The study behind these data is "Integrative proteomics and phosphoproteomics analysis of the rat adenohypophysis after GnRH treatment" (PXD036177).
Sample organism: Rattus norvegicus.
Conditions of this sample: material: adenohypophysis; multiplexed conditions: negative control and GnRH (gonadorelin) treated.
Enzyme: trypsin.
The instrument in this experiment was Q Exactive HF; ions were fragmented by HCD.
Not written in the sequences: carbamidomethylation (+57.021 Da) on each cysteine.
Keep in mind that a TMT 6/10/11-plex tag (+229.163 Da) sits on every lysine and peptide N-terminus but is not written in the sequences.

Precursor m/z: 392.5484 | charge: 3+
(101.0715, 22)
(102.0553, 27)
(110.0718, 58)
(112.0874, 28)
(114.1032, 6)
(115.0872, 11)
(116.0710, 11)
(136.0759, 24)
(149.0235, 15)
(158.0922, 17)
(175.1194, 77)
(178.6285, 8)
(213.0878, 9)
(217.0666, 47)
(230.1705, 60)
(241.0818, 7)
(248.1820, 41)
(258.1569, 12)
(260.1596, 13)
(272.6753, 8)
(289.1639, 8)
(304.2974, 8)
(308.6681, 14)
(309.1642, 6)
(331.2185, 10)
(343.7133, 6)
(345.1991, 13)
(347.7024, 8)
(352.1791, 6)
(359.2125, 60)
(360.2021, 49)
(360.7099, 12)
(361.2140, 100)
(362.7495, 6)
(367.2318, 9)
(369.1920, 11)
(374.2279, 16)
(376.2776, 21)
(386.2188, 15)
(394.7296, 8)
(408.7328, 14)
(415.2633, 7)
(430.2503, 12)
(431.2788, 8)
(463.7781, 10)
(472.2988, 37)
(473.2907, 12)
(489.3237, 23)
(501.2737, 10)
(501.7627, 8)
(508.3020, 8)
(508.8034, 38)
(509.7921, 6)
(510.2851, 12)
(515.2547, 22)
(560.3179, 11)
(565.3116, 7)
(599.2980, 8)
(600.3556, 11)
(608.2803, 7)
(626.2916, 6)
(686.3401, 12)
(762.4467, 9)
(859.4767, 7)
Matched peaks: 112.09 imm R-17, 158.09 y1-17, 175.12 y1, 230.17 whole tag, 289.16 y2, 308.67 b3^2+, 345.20 b1, 352.18 b4^2+, 360.20 y3, 408.73 b5^2+, 473.29 y4, 501.27 b7^2+, 560.32 y5, 599.30 b3-17, 686.34 b4-17
Best hit: DRDSIANR
Probability correct: 0.99
Competing matches: none close
Mods: only the fixed ones
Molecular formula: C44[13C]4H83N16[15N]O17
Theoretical neutral mass: 1174.6257 Da
Bonds covered: 6 of 7
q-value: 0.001
Order not fixed by the main ion series: R2-D3